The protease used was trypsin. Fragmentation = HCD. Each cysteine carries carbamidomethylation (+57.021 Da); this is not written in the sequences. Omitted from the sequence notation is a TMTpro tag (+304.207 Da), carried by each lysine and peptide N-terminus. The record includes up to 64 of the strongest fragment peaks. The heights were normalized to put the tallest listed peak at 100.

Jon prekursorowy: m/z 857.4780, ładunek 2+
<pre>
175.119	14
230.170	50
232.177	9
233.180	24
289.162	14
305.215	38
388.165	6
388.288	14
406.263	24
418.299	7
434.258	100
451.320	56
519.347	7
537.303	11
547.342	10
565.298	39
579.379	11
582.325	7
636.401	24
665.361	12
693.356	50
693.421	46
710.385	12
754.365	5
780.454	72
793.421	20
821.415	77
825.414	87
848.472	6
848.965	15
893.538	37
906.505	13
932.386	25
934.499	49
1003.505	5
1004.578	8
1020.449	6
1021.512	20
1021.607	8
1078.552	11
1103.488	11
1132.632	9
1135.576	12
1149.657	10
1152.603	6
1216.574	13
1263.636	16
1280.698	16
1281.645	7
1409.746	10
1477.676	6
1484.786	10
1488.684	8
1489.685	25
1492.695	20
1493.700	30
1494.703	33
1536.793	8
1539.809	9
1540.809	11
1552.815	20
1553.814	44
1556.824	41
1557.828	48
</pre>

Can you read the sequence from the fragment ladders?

Given a precursor m/z of 857.4780 and a charge of 2+, the neutral mass equals 1712.941 Da.

y ions, from the C-terminus, starting at water plus a proton (19.018):
y1 451.320: +432.302 = K(+304.21)
y2 579.379: +128.059 = Q
y3 636.401: +57.022 = G
y4 693.421: +57.020 = G
y5 780.454: +87.033 = S
y6 893.538: +113.084 = L/I
y7 1021.607: +128.069 = Q
y8 1149.657: +128.050 = Q
y9 1280.698: +131.041 = M
From the last y ion to the intact peptide (MH+): 433.25 = E with the terminal +304.21

b ladder, starting at 1.007 for a proton, read from the N-terminus:
b1 434.258: +433.251 = E with the terminal +304.21
b2 565.298: +131.040 = M
b3 693.356: +128.058 = Q
b4 821.415: +128.059 = Q
b5 934.499: +113.084 = L/I
b7 1078.552: +144.053 = perhaps G + S (order unknown)
b8 1135.576: +57.024 = G
b9 1263.636: +128.060 = Q
Whole peptide (MH+, less water) minus the last b ion: 432.30 = K(+304.21)

So the match is EMQQLSGGQK, and its mass works out to 1712.938 Da. Note that the steps do not separate L from I.

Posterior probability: 99%
Fragment ions: 305.215 [intact tag], 388.165 [int. MQQ], 406.263 [a1], 434.258 [b1], 451.320 [y1], 537.303 [a2], 565.298 [b2], 579.379 [y2], 636.401 [y3], 665.361 [a3], 693.356 [b3], 693.421 [y4], 780.454 [y5], 793.421 [a4], 821.415 [b4], 848.472 [precursor-H2O²⁺], 848.965 [precursor-NH3²⁺], 893.538 [y6], 906.505 [a5], 934.499 [b5], 1004.578 [y7-NH3], 1021.607 [y7], 1078.552 [b7], 1132.632 [y8-NH3], 1135.576 [b8], 1149.657 [y8], 1263.636 [b9], 1280.698 [y9]